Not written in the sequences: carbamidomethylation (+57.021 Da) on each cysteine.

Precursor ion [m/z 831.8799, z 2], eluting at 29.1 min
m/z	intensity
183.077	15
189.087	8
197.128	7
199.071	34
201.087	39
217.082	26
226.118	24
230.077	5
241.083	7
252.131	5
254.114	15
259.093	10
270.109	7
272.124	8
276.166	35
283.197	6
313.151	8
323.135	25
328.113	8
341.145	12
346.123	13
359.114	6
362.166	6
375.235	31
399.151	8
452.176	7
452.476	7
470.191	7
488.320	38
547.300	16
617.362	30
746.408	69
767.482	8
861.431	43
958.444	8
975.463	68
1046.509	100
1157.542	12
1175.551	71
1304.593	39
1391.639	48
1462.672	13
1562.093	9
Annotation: 276.166 [y2] | 375.235 [y3] | 488.320 [y4] | 617.362 [y5] | 746.408 [y6] | 861.431 [y7] | 975.463 [y8] | 1046.509 [y9] | 1175.551 [y10] | 1304.593 [y11] | 1391.639 [y12] | 1462.672 [y13] | 201.087 [b2] | 272.124 [b3] | 958.444 [y8-NH3] | 1157.542 [y10-H2O] | 183.077 [b2-H2O] | 254.114 [b3-H2O] | 341.145 [b4-H2O] | 470.191 [b5-H2O] | 189.087 [int(SE-CO)] | 199.071 [int(SE-H2O)] | 217.082 [int(SE)] | 230.077 [int(ND)] | 241.083 [int(EE-H2O)] | 259.093 [int(EE)] | 328.113 [int(SEE-H2O)] | 346.123 [int(SEE)]
Candidate peptides:
- EAASEEANDEELVTR 0.99
Elemental formula: C66H107N19O31
Explained intensity: 85%
Backbone bonds with an ion: 12 of 14
Order not fixed by the main ion series: E1-A2, T14-R15

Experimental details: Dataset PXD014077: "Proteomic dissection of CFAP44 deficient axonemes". The sample originates from Leishmania mexicana MHOM/GT/2001/U1103. Sample conditions: strain: MHOM/GT/2001/U1103 Cas9 T7; material: flagellar skeletons (axonemes) of promastigotes; genotype: parental (Cas9 T7); extract: detergent- and salt-insoluble flagellar skeleton fraction. enzyme=trypsin. Setup: Q Exactive, HCD.